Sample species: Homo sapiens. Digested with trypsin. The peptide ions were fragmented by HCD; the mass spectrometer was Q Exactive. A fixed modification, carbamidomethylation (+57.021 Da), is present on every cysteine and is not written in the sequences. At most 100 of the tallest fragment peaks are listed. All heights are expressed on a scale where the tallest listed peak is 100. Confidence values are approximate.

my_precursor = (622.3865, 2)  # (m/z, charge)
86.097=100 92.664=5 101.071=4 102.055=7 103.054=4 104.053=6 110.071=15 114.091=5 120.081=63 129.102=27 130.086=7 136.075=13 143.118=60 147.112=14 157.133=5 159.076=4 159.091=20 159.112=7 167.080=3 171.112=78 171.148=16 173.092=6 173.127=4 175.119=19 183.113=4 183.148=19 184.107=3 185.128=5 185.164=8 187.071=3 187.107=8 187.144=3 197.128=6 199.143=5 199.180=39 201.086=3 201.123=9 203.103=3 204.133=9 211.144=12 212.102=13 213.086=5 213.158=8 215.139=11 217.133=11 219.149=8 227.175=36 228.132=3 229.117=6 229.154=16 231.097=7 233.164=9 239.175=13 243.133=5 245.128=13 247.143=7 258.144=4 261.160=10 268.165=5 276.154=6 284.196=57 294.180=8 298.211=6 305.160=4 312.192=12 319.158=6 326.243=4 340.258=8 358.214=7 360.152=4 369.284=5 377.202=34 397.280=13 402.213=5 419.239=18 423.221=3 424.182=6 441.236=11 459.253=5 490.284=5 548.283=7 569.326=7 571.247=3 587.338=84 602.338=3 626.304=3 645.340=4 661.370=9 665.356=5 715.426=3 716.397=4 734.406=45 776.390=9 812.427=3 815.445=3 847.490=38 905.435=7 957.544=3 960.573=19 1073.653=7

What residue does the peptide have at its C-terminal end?
Lysine (K).

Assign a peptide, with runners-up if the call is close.
AVLLLFPITEK
Posterior probability: 99%

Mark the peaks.
86.097 imm. L/I, 102.055 imm. E, 120.081 imm. F, 129.102 y1-H2O+, 130.086 y1-NH3+, 143.118 a2+, 147.112 y1+, 171.112 b2+, 183.148 int PI-CO, 185.164 int VL-CO, 187.144 int IT-CO, 197.128 int IT-H2O, 199.180 int LL-CO, 203.103 int TE-CO, 211.144 int PI, 213.086 int TE-H2O, 213.158 int VL, 215.139 int IT, 217.133 int FP-CO, 227.175 int LL, 231.097 int TE, 233.164 int LF-CO, 245.128 int FP, 258.144 y2-H2O+, 261.160 int LF, 276.154 y2+, 284.196 b3+, 294.180 int PIT-H2O, 312.192 int PIT, 326.243 int VLL, 340.258 int LLL, 358.214 int LFP, 369.284 a4+, 377.202 y3+, 397.280 b4+, 441.236 int PITE, 490.284 y4+, 569.326 y5-H2O+, 587.338 y5+, 716.397 y6-H2O+, 734.406 y6+, 847.490 y7+, 960.573 y8+, 1073.653 y9+

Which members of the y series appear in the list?
y1, y2, y3, y4, y5, y6, y7, y8 and y9.

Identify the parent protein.
Ubiquitin carboxyl-terminal hydrolase isozyme L3 (UCHL3, P15374), residues 51 to 61.